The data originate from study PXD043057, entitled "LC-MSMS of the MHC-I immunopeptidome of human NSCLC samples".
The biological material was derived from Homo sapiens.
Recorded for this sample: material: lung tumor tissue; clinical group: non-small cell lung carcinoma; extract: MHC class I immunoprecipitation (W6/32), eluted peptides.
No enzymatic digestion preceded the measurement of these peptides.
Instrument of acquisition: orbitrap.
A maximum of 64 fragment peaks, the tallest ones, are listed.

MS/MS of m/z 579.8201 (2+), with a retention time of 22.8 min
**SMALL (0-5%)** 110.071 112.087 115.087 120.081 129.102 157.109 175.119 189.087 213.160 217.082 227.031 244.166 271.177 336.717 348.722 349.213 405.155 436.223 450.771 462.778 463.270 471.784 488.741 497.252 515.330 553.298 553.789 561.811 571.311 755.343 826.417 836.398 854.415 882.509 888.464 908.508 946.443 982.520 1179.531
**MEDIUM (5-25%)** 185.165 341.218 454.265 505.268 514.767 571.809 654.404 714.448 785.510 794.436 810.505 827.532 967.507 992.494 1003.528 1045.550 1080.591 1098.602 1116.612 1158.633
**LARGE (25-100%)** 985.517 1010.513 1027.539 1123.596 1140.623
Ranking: {"SEDRRQVRL": "almost certain"}
Elemental formula: C46H83N19O16
Precursor error: -0.8 ppm
Bond coverage: 5 of 8
Protein match: E3 ubiquitin-protein ligase TRIM21 (TRIM21, P19474)
Protein positions: 303-311
Precursor neutral mass: 1157.626 Da
Stretches of unproven order: S1-E2, Q6-V7
Labelled peaks: 1027.539 (b8), 1010.513 (b8-NH3), 1158.633 (prec), 827.532 (y6), 810.505 (y6-NH3), 505.268 (b8-H2O 2+), 654.404 (y5-NH3), 463.270 (y7-NH3 2+), 189.087 (a2), 571.311 (prec-NH3 2+), 112.087 (immonium R-NH3), 217.082 (b2), 515.330 (y4), 854.415 (b7-NH3), 462.778 (y7-H2O 2+), 471.784 (y7 2+), 436.223 (b7 2+), 271.177 (y2-NH3), 755.343 (b6-NH3)